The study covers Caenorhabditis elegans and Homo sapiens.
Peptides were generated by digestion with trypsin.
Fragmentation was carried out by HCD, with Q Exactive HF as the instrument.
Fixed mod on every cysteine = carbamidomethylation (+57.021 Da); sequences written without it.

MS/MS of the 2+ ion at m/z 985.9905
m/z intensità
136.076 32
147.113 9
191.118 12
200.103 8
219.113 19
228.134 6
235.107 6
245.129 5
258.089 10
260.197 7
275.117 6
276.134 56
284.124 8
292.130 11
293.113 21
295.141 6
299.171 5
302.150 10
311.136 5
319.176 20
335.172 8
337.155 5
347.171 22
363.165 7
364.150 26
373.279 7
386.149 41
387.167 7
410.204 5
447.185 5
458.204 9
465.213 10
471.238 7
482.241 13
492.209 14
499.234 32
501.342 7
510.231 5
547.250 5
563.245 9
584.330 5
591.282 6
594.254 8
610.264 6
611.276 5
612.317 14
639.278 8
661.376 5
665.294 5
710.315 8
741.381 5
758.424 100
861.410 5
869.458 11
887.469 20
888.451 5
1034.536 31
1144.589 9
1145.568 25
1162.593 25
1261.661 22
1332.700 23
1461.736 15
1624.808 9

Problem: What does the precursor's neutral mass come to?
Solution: In daltons, 1969.966, from (m/z − 1.00728) × 2.

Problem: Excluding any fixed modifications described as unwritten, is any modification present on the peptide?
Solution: No, nothing to report.

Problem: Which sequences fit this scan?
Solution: FAGAYEAVQFEPCQLLK
ID confidence: 99%

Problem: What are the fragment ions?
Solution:
  136.076 imm Y
  147.113 y1
  191.118 a2
  200.103 int(AGA)
  219.113 b2
  228.134 int(VQ)
  235.107 int(AY)
  258.089 int(PC)
  260.197 y2
  276.134 b3
  292.130 int(GAY)
  293.113 int(YE)
  299.171 int(AVQ)
  319.176 a4
  347.171 b4
  363.165 int(AGAY)
  364.150 int(AYE)
  373.279 y3
  386.149 int(PCQ)
  482.241 a5
  499.234 int(PCQL)
  501.342 y4
  510.231 b5
  612.317 int(PCQLL)
  639.278 b6
  661.376 y5
  710.315 b7
  758.424 y6
  869.458 y7-H2O
  887.469 y7
  1034.536 y8
  1144.589 y9-H2O
  1145.568 y9-NH3
  1162.593 y9
  1261.661 y10
  1332.700 y11
  1461.736 y12
  1624.808 y13

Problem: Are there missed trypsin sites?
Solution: No missed cleavages.